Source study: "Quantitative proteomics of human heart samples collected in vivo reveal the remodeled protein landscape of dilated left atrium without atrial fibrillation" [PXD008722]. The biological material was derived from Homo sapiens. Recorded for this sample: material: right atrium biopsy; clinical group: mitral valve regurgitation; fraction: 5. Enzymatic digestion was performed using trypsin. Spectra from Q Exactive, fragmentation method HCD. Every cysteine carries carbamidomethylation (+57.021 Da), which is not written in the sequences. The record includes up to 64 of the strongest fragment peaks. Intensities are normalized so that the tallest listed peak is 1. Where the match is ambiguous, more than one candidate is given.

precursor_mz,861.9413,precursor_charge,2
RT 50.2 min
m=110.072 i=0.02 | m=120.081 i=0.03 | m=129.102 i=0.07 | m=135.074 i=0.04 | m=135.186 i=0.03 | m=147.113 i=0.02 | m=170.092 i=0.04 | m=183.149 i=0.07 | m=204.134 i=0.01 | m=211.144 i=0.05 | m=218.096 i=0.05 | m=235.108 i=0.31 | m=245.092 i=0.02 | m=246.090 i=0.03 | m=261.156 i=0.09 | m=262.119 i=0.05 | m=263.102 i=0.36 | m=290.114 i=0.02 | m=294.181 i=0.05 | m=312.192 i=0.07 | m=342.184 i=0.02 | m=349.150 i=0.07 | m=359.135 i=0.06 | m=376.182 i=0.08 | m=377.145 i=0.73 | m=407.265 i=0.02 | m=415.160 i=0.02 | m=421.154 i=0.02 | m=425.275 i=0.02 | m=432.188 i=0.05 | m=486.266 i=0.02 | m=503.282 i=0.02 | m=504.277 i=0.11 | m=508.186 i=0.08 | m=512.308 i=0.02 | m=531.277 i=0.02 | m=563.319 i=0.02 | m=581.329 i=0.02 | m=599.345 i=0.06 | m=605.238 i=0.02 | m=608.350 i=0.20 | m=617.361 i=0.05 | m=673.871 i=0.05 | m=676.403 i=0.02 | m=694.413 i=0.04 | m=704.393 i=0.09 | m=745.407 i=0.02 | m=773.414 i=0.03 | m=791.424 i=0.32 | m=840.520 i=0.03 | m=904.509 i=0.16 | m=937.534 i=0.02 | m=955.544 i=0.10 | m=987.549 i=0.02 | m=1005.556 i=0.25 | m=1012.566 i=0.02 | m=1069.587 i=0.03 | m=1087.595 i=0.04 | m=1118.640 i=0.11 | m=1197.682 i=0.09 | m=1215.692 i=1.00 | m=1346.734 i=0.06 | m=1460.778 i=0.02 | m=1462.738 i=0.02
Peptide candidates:
1. DFNMPLTISSLKDGGK | confident
Modifications: none
Share of listed intensity explained: 88%
Backbone bonds with an ion: 14 of 15
From protein: PDZ and LIM domain protein 5 (PDLIM5, Q96HC4)
Order taken from the database: D1-F2
Fragment ions: y1 at 147.113, y2 at 204.134, y3 at 261.156, y4 at 376.182, y5 at 504.277, y6 at 617.361, y7 at 704.393, y8 at 791.424, y9 at 904.509, y10 at 1005.556, y10^2 at 503.282, y11 at 1118.640, y12 at 1215.692, y12^2 at 608.350, y13 at 1346.734, y13^2 at 673.871, y14 at 1460.778, b2 at 263.102, b3 at 377.145, b4 at 508.186, b5 at 605.238, y1-H2O at 129.102, y5-H2O at 486.266, y6-H2O at 599.345, y8-H2O at 773.414, y10-H2O at 987.549, y12-H2O at 1197.682, b2-H2O at 245.092, b3-H2O at 359.135, a2 at 235.108, a3 at 349.150, int. PL-CO at 183.149, int. PL at 211.144, int. NM-CO at 218.096, int. NM at 246.090, int. FN at 262.119, int. PLT-H2O at 294.181, int. PLT at 312.192, int. MPL at 342.184, int. PLTI at 425.275, int. PLTIS at 512.308, imm. F at 120.081